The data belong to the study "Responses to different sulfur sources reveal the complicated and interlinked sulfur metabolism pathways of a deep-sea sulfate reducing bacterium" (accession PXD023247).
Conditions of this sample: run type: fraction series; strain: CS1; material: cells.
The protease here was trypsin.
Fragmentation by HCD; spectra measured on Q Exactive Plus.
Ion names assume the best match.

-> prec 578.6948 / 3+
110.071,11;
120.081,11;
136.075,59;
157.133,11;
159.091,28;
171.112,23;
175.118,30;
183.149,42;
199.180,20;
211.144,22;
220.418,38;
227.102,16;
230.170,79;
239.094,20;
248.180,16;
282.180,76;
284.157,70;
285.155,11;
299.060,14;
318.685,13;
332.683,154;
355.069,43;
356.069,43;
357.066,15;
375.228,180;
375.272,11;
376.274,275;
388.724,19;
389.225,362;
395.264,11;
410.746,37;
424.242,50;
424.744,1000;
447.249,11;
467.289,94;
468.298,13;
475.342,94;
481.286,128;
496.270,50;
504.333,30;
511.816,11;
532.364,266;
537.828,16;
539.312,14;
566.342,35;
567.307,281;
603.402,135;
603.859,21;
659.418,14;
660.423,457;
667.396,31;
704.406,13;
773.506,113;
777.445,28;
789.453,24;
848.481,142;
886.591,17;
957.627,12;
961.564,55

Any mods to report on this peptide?
Yes, specifically a TMT 6/10/11-plex tag on the N-terminus and a TMT 6/10/11-plex tag on K13.

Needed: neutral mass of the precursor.
Result 1733.063 Da; calc: (m/z − 1.00728) × 3.

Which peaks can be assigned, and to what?
376.274  y(1) +K[TMT6plex]
475.342  y(2) +V
532.364  y(3) +G
603.402  y(4) +A
660.423  y(5) +G
773.506  y(6) +I
886.591  y(7) +I
957.627  y(8) +A
496.270  b(2) +[TMT6plex]-EH
567.307  b(3) +A
284.157  b(3)²⁺
332.683  b(4)²⁺ +P
777.445  b(5) +I
389.225  b(5)²⁺
848.481  b(6) +A
424.744  b(6)²⁺
961.564  b(7) +I
481.286  b(7)²⁺
537.828  b(8)²⁺ +I
566.342  b(9)²⁺ +G
539.312  a(3)
171.112  int(IG)
183.149  int(PI-CO)
211.144  int(PI)
282.180  int(API)
285.155  int(GAGV)
395.264  int(PIAI)
110.071  imm(H)
230.170  intact tag

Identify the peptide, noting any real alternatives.
[TMT6plex]-EHAPIAIIGAGVK[TMT6plex], probability 0.99

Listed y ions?
y1, y2, y3, y4, y5, y6, y7 and y8.

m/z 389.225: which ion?
The identity of the m/z 389.225 peak is b(5)²⁺: the first 5 residues (EHAPI), charge 2+.

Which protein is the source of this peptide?
3-isopropylmalate dehydratase small subunit (leuD, A0A6P1ZJS0), residues 70 to 82.

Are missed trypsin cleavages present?
None.